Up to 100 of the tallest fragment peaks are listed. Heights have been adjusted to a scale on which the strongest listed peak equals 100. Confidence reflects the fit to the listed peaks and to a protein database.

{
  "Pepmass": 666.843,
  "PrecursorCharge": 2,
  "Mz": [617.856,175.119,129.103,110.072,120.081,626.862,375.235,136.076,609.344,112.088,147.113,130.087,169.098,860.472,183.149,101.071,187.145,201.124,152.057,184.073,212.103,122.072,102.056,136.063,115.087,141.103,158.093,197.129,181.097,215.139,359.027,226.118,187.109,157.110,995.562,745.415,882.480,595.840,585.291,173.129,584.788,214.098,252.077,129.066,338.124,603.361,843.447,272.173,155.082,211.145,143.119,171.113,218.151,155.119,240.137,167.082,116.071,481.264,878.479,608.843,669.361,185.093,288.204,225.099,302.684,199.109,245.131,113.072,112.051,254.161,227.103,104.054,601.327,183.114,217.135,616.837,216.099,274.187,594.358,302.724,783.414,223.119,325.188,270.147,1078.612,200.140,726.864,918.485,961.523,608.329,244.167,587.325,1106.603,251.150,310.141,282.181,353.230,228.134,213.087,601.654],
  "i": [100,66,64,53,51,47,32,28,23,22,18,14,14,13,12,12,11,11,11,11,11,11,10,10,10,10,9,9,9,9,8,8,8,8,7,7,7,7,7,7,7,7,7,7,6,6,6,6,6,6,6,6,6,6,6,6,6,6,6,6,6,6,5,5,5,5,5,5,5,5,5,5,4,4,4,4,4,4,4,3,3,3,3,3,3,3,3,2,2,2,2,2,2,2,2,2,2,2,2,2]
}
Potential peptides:
* RT(ph)LHAAIDTVR, probability 0.99
Monoisotopic mass: 1331.6711 Da
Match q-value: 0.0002
Taxon: Neurospora crassa
Neutral mass: 1331.671 Da
Stretches of unproven order: R1-T2, A5-D8
Annotation: 110.072 immonium H; 112.088 immonium R-NH3; 157.110 y1-H2O; 158.093 y1-NH3; 175.119 y1; 274.187 y2; 338.124 b2; 353.230 b3-H3PO4; 375.235 y3; 481.264 b9-H3PO4(2+); 617.856 precursor-H3PO4(2+); 745.415 y7; 860.472 b8-H3PO4; 882.480 y8; 961.523 b9-H3PO4; 995.562 y9

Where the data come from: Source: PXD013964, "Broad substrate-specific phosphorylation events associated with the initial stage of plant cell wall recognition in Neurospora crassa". The specimen is from Neurospora crassa. The sample: strain: FGSC 2489; genotype: wild type; medium: Vogel's salts, pre-grown on 2% sucrose; treatment: cellobiose; dose: 0.5%; time: 2 minute; extract: IMAC phosphopeptide enrichment. The protease here was trypsin. Acquired on Q Exactive.